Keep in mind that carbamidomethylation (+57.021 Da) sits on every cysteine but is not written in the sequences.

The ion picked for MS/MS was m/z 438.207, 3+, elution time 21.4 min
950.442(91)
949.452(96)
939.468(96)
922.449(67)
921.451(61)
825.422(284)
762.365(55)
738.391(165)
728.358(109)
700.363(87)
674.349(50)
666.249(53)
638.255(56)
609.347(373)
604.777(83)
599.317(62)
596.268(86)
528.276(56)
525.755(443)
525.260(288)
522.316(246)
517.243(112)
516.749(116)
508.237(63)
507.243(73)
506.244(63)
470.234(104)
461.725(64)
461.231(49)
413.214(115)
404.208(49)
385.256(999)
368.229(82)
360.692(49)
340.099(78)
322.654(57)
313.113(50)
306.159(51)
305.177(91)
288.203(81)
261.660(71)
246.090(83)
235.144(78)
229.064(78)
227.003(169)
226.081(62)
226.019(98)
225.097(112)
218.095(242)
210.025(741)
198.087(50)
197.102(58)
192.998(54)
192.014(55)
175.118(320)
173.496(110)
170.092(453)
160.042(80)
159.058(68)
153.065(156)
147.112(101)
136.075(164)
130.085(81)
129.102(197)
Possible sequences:
- NMQNSESHPLR (0.99)
Modifications: none | Molecular formula: C52H85N19O19S | Monoisotopic mass: 1311.5990 Da | Explained intensity: 52% | Bonds covered: 9 of 10 | Protein: Receptor-type tyrosine-protein phosphatase eta (Ptprj, Q64455) | Order not fixed by the main ion series: N1-M2
Peak identities: y1 at 175.118, y2 at 288.203, y3 at 385.256, y4 at 522.316, y4(2+) at 261.660, y5 at 609.347, y5(2+) at 305.177, y6 at 738.391, y7 at 825.422, y7(2+) at 413.214, y8 at 939.468, y8(2+) at 470.234, b2 at 246.090, y3-NH3 at 368.229, y6-H2O(2+) at 360.692, y7-H2O(2+) at 404.208, y8-H2O at 921.451, y8-NH3 at 922.449, y8-H2O(2+) at 461.231, y8-NH3(2+) at 461.725, y9-H2O(2+) at 525.260, y9-NH3(2+) at 525.755, b2-NH3 at 229.064, a2 at 218.095, int SH-CO at 197.102, int SH at 225.097

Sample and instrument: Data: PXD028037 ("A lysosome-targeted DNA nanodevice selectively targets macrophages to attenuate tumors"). The sample was obtained from Mus musculus. Digestion of the proteins employed trypsin. Instrument: Orbitrap Fusion Lumos; fragmentation: HCD.